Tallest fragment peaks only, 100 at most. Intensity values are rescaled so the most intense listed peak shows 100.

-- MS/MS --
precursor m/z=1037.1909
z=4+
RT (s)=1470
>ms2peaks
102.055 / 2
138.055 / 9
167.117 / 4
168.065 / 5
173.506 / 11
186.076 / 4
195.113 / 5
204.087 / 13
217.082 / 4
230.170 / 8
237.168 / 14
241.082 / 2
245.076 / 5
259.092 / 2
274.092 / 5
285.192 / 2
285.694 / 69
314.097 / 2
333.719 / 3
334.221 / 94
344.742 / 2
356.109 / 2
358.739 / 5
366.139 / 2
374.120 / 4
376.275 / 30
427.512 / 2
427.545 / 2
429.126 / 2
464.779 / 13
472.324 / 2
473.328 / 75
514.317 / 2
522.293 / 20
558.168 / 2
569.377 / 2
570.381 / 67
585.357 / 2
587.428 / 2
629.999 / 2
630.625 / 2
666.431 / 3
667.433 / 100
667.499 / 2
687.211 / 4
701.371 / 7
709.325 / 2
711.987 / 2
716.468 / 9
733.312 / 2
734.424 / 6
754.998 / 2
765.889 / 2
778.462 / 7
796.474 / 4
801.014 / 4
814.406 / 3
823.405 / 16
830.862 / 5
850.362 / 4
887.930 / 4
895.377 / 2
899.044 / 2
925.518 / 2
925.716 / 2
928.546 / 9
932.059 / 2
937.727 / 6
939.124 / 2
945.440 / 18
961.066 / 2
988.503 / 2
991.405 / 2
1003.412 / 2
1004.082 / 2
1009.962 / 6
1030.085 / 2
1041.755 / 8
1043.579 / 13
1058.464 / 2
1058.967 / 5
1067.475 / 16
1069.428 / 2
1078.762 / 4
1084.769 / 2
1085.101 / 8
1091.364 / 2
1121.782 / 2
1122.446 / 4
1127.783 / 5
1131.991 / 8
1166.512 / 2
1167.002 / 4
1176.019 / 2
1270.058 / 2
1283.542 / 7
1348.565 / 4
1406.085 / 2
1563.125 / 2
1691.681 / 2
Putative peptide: [+229.1629]-K[+229.1629]EPDDSRDEDEDEDESSEEDS[+79.9663]EDEEPPPK[+229.1629]
Probability correct: 0.60
Lower-ranked matches: [+229.1629]-K[+229.1629]EPDDSRDEDEDEDES[+79.9663]SEEDSEDEEPPPK[+229.1629] (confidence 0.30); [+229.1629]-K[+229.1629]EPDDSRDEDEDEDESS[+79.9663]EEDSEDEEPPPK[+229.1629] (confidence 0.10)
Protein match: Heterochromatin protein 1-binding protein 3 (HP1BP3, Q5SSJ5)
Location: 426-454
Labelled peaks under the best match:
y1	376.275
y2	473.328
y2^2	237.168
y3	570.381
y3^2	285.694
y4	667.433
y4^2	334.221
y5	796.474
y6	925.518
b1	587.428
b2	716.468
b2^2	358.739
b4	928.546
b4^2	464.779
b5	1043.579
b5^2	522.293
b8^2	701.371
b9^2	765.889
b10^2	823.405
b11^2	887.930
b12^2	945.440
b12^3	630.625
b13^2	1009.962
b14^2	1067.475
b14^3	711.987
b15^2	1131.991
b15^3	754.998
b18^2	1283.542
b19^3	899.044
y5-H2O	778.462
y12-H2O	1691.681
b10-H2O^2	814.406
b14-H2O^2	1058.464
b14-NH3^2	1058.967
b16-H2O^2	1166.512
b16-NH3^2	1167.002
int(PP-CO)	167.117
int(PP)	195.113
int(ES)	217.082
int(EE-H2O)	241.082
int(DE)	245.076
int(EE)	259.092
int(EDE-H2O)	356.109
int(EDE)	374.120
immonium E	102.055
whole tag	230.170

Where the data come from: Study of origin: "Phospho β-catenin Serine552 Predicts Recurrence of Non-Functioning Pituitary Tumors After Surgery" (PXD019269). Sampled organism(s): Homo sapiens. Sample details: material: pituitary tumour tissue; clinical group: non-functioning pituitary tumour; extract: TiO2 phosphopeptide enrichment; tmt channels: non-invasive/non-recurrent (126), invasive (127, 129), recurrent (130); fraction: bRPLC fraction 8. Peptides were generated by digestion with trypsin. Fragmentation by HCD; spectra measured on LTQ Orbitrap.